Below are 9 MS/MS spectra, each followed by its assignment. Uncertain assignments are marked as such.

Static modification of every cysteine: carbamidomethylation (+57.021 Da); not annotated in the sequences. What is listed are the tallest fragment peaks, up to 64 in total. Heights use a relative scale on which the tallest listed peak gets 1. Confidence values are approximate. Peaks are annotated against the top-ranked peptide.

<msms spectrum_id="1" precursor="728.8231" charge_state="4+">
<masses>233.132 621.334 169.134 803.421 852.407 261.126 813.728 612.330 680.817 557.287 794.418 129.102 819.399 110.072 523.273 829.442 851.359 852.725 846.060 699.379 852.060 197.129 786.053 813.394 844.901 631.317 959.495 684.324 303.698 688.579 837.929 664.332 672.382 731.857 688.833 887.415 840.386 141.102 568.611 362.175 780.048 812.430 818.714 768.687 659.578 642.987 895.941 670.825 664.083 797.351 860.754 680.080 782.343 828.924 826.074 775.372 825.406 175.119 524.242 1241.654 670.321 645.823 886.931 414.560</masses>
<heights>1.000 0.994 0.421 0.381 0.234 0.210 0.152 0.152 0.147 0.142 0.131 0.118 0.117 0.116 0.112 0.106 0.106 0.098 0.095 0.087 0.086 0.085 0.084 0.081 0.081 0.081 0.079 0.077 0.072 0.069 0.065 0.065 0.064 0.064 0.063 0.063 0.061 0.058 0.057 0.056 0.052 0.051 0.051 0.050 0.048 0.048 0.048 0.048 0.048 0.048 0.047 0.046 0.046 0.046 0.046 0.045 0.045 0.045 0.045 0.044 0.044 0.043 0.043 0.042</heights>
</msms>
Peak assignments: nothing assigned
Putative peptide: none found

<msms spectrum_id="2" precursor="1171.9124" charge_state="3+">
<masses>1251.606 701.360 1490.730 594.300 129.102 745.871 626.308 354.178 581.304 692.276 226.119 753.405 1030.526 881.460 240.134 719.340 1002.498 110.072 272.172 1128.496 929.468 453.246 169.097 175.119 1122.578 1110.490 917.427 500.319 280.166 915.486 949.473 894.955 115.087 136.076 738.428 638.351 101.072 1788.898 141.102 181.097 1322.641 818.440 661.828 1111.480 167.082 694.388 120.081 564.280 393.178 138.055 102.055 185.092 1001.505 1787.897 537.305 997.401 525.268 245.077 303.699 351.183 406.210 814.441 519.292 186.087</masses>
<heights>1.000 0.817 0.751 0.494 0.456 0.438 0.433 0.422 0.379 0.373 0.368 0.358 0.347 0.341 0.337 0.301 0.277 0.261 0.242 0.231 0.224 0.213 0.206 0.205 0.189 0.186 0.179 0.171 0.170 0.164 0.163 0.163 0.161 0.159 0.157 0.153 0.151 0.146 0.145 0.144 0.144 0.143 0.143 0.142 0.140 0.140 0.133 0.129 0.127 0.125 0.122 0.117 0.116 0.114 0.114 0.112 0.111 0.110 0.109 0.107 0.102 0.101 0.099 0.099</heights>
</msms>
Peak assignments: nothing assigned
Putative peptide: not identified

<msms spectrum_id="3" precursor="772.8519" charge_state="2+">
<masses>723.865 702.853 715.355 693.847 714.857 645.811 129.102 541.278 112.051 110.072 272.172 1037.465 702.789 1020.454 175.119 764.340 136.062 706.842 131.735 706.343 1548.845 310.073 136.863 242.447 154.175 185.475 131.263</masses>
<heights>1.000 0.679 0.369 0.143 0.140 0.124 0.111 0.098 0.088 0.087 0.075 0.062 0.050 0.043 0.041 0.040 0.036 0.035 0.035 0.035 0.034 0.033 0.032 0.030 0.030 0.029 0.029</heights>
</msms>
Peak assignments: nothing assigned
Putative peptide: unidentified

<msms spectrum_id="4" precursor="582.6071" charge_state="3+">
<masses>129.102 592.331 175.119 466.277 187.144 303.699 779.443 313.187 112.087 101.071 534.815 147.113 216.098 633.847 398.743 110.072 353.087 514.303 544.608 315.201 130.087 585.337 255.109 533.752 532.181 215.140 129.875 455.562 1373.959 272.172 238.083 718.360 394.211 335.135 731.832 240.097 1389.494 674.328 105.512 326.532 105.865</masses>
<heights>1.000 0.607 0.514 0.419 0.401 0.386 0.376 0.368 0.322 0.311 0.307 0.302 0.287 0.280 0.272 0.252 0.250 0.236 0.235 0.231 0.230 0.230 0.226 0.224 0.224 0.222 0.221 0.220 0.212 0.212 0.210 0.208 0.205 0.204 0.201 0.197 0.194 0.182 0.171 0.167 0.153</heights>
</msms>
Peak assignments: nothing assigned
Putative peptide: unknown

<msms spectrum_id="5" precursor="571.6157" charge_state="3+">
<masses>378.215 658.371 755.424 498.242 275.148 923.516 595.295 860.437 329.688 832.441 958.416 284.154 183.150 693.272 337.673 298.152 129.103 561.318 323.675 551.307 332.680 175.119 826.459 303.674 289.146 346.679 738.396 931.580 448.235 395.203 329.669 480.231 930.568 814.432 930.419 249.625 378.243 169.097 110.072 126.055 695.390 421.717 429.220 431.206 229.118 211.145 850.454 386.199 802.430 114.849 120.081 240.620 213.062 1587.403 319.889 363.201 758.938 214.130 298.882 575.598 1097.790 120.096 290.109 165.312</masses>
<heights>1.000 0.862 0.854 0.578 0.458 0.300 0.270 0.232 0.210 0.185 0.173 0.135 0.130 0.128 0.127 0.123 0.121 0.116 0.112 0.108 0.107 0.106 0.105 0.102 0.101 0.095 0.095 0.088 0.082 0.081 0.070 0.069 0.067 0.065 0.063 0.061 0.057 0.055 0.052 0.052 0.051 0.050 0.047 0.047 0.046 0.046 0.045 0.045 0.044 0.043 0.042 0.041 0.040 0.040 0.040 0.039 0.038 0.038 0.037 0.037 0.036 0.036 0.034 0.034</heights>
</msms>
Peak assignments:
169.097 internal-PA
175.119 y1+
183.150 internal-PI-CO
211.145 internal-PI
214.130 b2+
249.625 b5-H3PO4++
298.152 b6-H3PO4++
329.688 y5++
346.679 b7-H3PO4++
363.201 internal-PPPA
378.215 y6++
395.203 b8-H3PO4++
429.220 b4+
431.206 y3-NH3+
448.235 y3+
498.242 b5-H3PO4+
561.318 y4+
595.295 b6-H3PO4+
658.371 y5+
693.272 b6+
738.396 y6-NH3+
755.424 y6+
826.459 y7+
860.437 b9-H3PO4+
923.516 y8+
930.419 a9+
958.416 b9+
Putative peptide: RGQSS[Phospho]PPPAPPICLR (confidence 95%)
Modifications: phosphorylation on S5 | Calculated mass: 1711.8229 Da | Mass error: +1.4 ppm | Source protein: WD repeat-containing protein 62 (WDR62, O43379)

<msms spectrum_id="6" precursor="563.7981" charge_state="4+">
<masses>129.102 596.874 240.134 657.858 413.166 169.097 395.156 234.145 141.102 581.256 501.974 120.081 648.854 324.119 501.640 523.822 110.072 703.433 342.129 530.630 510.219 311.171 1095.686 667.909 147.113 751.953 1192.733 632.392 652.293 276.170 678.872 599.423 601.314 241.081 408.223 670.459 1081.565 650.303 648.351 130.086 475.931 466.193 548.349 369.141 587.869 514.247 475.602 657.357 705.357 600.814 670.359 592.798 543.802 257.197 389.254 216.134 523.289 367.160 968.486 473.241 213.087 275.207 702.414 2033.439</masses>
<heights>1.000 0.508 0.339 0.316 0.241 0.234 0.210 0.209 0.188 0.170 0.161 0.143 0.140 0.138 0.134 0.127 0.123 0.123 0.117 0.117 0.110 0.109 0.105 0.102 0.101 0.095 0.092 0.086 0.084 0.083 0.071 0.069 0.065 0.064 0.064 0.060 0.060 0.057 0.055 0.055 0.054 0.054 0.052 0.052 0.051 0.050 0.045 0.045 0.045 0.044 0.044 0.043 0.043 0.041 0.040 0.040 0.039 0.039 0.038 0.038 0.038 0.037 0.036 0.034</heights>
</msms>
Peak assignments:
129.102 y1-H2O+
130.086 y1-NH3+
147.113 y1+
240.134 internal-APA
241.081 b2-H3PO4+
257.197 y2-H2O+
275.207 y2+
311.171 internal-APAA
342.129 b3-H3PO4+
408.223 internal-PAAPA
413.166 b4-H3PO4+
501.640 y15+++
501.974 y15+++ iso1
510.219 b5-H3PO4+
523.289 internal-PPAEK
548.349 y10++
581.256 b6-H3PO4+
587.869 y11-H2O++
596.874 y11++
599.423 y5+
632.392 y12++
652.293 b7-H3PO4+
667.909 y13++
670.459 y6+
703.433 y14++
751.953 y15++
1095.686 y10+
1192.733 y11+
Putative peptide: [Acetyl]-S[Phospho]ETAPAAPAAAPPAEKAPVKKK (confidence 55%); or [Acetyl]-SET[Phospho]APAAPAAAPPAEKAPVKKK (confidence 45%)
The peaks do not settle the modification site.
Source protein: Histone H1.2 (H1-2, P16403)

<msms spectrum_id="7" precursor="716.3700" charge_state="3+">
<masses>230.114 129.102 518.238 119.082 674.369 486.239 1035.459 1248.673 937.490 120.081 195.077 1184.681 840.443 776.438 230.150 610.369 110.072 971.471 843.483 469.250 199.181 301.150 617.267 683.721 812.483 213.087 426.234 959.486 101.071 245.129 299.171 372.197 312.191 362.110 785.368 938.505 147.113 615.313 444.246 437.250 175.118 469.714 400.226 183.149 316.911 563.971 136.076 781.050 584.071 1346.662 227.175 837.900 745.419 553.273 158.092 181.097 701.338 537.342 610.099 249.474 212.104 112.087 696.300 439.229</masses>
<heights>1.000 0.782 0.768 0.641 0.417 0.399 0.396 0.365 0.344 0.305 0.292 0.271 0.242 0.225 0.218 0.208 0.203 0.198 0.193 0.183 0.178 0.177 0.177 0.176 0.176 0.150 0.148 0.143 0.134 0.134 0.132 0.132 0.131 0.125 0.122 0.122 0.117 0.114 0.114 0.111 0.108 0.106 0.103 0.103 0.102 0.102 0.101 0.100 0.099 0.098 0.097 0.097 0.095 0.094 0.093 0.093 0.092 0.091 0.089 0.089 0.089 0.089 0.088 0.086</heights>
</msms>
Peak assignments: nothing assigned
Putative peptide: unidentified

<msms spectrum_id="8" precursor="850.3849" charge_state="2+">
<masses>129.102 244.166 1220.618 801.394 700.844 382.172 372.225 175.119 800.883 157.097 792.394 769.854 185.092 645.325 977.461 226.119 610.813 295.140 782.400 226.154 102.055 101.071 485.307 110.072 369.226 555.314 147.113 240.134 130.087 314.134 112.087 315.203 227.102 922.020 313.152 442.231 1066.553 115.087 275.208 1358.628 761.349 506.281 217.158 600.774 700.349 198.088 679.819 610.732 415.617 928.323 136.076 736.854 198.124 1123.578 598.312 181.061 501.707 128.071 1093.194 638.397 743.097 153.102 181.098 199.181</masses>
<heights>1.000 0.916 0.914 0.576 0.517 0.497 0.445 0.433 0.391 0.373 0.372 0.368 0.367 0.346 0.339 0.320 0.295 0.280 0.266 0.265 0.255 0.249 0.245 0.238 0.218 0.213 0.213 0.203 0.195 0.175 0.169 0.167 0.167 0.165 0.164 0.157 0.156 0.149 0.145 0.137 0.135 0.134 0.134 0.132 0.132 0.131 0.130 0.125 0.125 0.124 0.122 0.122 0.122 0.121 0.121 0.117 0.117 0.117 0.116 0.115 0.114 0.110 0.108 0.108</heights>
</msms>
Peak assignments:
101.071 Q immonium
110.072 H immonium
129.102 y1-H2O+
130.087 y1-NH3+
147.113 y1+
157.097 a2+
185.092 b2+
198.124 internal-PQ-CO
226.119 internal-PQ
226.154 y2-H2O+
244.166 y2+
295.140 b3-H2O+
313.152 b3+
315.203 y3+
372.225 y4+
382.172 b4-H3PO4+
485.307 y5+
610.813 y12++
645.325 y13-H3PO4++
679.819 b14-H3PO4++
782.400 y7+
801.394 prec-H3PO4++
1066.553 y10+
1123.578 y11+
1220.618 y12+
1358.628 b14-H3PO4+
Putative peptide: SPQS[Phospho]PGGNICHLGAPK (confidence 99%)
Modifications: phosphorylation on S4 | Calculated mass: 1698.7549 Da | Mass error: +0.2 ppm | Source protein: Zinc finger protein 576 (ZNF576, Q9H609)

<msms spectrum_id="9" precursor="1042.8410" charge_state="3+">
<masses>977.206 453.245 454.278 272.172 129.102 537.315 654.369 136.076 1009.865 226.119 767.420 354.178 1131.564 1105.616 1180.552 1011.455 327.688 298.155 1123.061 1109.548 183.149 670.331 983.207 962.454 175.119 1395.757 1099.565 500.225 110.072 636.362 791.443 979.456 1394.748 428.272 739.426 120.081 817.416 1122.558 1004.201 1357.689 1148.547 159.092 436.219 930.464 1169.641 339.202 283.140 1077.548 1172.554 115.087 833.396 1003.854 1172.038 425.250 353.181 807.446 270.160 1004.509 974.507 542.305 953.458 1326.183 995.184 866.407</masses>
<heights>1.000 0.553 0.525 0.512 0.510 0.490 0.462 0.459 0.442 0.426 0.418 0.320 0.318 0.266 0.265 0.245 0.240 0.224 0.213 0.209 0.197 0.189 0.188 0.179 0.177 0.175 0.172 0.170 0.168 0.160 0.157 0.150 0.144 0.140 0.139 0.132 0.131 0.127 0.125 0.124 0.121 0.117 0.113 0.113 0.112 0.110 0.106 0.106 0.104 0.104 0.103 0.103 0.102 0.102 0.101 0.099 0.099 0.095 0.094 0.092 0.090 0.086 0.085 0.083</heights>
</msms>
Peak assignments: nothing assigned
Putative peptide: no peptide assigned

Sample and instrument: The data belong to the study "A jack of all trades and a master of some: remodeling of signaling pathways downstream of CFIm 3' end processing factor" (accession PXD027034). Organism: Homo sapiens. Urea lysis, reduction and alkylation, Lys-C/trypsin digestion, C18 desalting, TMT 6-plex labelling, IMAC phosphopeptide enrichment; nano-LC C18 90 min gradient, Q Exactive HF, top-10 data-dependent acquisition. The peptides were measured on Q Exactive HF.